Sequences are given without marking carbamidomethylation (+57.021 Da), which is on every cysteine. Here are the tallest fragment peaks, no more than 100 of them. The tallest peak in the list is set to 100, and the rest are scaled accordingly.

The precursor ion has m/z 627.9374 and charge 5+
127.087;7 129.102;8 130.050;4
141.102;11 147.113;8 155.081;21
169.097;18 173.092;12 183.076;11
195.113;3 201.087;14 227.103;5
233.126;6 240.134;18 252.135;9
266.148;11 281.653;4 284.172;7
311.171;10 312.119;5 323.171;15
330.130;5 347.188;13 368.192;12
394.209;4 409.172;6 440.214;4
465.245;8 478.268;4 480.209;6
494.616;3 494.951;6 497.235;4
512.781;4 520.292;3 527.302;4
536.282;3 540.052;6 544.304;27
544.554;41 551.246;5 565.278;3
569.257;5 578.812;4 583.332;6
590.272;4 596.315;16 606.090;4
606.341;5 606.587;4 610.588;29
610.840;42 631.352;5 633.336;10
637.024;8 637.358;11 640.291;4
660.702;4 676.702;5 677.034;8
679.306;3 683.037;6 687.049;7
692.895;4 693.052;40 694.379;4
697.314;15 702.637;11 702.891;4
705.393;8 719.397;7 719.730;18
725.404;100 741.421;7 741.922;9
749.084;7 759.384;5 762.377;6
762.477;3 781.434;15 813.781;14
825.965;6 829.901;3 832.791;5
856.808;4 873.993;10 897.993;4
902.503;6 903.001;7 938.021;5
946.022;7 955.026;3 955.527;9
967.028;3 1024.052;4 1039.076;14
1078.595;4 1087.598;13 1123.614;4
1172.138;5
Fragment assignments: 147.113 y1, 284.172 y2, 596.315 y5, 347.188 y6(2+), 955.026 y18(2+), 637.024 y18(3+), 660.702 y19(3+), 1039.076 y20(2+), 693.052 y20(3+), 1087.598 y21(2+), 725.404 y21(3+), 749.084 y22(3+), 781.434 y23(3+), 813.781 y24(3+), 832.791 y25(3+), 201.087 b2, 330.130 b3, 569.257 b6, 640.291 b7, 697.314 b8, 129.102 y1-H2O, 897.993 y17-NH3(2+), 946.022 y18-H2O(2+), 1078.595 y21-H2O(2+), 183.076 b2-H2O, 312.119 b3-H2O, 409.172 b4-H2O, 480.209 b5-H2O, 551.246 b6-H2O, 679.306 b8-H2O, 173.092 a2, 240.134 int(PAA), 252.135 int(GPP), 266.148 int(PPA), 311.171 int(PAAA), 323.171 int(AGPP), 368.192 int(PAAAG), 465.245 int(PAAAGP), 637.358 y18(3+)+i
Top candidate: EAEPAAAGPPAPPAPPAARASRQLPAPPSQHK
Match confidence: 0.90
PTMs: none; Calculated monoisotopic mass: 3134.6374 Da; Explained intensity: 50%; Cleavages seen: 15 of 31; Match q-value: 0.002; Protein: Uncharacterized protein LOC113494676 isoform X1 (LOC113494676, A0A7E5VKP1); Taxon: Trichoplusia ni

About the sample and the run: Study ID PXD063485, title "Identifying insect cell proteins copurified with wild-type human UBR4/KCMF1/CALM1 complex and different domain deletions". In terms of species, the sample is from Trichoplusia ni. The enzyme used for digestion was trypsin. The fragmentation method was HCD, and the measurements were made on Orbitrap Exploris 480.